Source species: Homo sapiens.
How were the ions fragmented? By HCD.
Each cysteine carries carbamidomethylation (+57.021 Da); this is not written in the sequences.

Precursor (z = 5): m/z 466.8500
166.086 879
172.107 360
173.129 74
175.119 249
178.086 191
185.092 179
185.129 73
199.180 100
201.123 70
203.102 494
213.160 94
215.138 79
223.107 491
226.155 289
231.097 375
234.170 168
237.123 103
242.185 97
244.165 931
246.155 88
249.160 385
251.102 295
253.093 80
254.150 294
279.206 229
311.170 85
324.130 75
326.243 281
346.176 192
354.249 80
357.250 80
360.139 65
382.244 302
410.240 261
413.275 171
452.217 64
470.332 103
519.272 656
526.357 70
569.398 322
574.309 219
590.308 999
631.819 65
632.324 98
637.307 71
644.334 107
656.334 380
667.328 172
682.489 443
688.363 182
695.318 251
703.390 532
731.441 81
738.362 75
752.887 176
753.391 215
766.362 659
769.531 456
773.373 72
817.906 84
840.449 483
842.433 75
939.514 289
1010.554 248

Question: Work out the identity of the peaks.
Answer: 175.12 -> y1 +R | 246.16 -> y2 +A | 519.27 -> y4 +CI | 590.31 -> y5 +A | 703.39 -> y6 +L | 840.45 -> y7 +H | 939.51 -> y8 +V | 1010.55 -> y9 +A | 574.31 -> y10^2 +H | 631.82 -> y11^2 +D | 688.36 -> y12^2 +I | 752.89 -> y13^2 +E | 242.19 -> b2 +IK | 254.15 -> internal-PGV | 324.13 -> internal-DHA | 360.14 -> internal-TEE | 382.24 -> internal-KPGV | 632.32 -> y11^2 M+1 | 753.39 -> y13^2 M+1

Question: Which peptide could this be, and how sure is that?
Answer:
1) IKPGVTTEEIDHAVHLACIAR (confident, 99%)